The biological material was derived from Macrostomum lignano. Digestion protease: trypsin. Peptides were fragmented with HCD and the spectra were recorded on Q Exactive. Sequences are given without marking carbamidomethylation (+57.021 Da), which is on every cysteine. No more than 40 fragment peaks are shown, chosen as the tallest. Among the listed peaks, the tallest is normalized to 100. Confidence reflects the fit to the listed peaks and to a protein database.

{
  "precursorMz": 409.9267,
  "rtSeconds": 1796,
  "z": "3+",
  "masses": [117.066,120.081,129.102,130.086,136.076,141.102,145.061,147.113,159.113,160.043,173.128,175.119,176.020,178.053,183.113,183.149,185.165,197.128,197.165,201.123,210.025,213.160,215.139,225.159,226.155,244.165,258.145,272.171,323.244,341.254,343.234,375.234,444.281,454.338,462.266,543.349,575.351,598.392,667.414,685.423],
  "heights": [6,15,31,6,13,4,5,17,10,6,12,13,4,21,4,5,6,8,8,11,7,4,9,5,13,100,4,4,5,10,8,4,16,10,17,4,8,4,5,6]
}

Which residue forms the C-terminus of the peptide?
Lysine, K.

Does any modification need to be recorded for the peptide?
No modification to report.

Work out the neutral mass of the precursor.
(m/z − 1.00728) × 3 = 1226.758 Da.

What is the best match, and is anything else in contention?
  KLVLSGSVTVPK (prob. 99%)

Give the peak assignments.
244.165: y2
129.102: y1-H2O
147.113: y1
444.281: y4
226.155: y2-H2O
173.128: int. LS-CO
201.123: int. LS
341.254: b3
454.338: b4
197.128: int. VP
343.234: y3
685.423: b7
185.165: int. LV-CO
130.086: y1-NH3
117.066: int. SG-CO
667.414: b7-H2O
225.159: b2-NH3
323.244: b3-H2O
145.061: int. SG
258.145: int. LSG
183.113: int. LS-H2O
543.349: y5
598.392: b6
213.160: int. LV

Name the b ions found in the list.
b3, b4, b6 and b7.

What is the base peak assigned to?
m/z 244.165: y2, the last 2 residues (PK), charge 1+.

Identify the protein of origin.
WSC domain-containing protein (A0A1I8JEA2), residues 370 to 381; number of other genes with the same peptide: 22.